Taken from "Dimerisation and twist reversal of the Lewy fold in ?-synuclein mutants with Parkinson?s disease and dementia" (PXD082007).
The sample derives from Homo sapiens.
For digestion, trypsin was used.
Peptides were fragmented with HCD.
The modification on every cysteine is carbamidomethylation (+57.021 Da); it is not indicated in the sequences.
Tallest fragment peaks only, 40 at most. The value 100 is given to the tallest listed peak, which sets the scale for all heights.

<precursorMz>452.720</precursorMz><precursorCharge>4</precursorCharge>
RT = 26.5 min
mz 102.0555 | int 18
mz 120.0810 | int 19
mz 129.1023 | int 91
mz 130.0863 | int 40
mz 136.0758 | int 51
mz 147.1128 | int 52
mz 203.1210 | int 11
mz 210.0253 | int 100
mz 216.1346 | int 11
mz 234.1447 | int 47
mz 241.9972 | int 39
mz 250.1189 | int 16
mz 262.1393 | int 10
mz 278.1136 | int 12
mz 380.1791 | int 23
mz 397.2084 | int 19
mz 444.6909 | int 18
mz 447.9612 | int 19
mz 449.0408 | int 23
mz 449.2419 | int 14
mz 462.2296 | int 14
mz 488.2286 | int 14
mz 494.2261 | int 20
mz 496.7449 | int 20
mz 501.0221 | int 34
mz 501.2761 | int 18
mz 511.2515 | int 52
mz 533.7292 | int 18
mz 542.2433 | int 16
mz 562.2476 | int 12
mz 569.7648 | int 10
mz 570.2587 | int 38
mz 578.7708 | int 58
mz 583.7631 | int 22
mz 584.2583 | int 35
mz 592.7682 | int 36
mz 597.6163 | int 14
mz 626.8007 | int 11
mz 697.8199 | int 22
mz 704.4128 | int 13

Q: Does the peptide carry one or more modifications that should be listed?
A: No, nothing to report.

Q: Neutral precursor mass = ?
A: From (m/z − 1.00728) × 4 we get 1806.851 Da.

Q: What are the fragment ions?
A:
| m/z | ion |
|---|---|
| 147.11 | y1 |
| 234.14 | y2 |
| 397.21 | y3 |
| 511.25 | y4 |
| 462.23 | b7(2+) |
| 542.24 | b8(2+) |
| 592.77 | b9(2+) |
| 129.10 | y1-H2O |
| 130.09 | y1-NH3 |
| 216.13 | y2-H2O |
| 380.18 | y3-NH3 |
| 494.23 | y4-NH3 |
| 562.25 | b4-NH3 |
| 533.73 | b8-NH3(2+) |
| 583.76 | b9-H2O(2+) |
| 584.26 | b9-NH3(2+) |
| 697.82 | b11-NH3(2+) |
| 250.12 | int(NY-CO) |
| 278.11 | int(NY) |
| 136.08 | Y immonium |

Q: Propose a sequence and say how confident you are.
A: QYMRRSTCTINYSK 99%

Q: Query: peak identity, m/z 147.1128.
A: The peak at m/z 147.1128 belongs to y1, i.e. the last residue (K), charge 1+.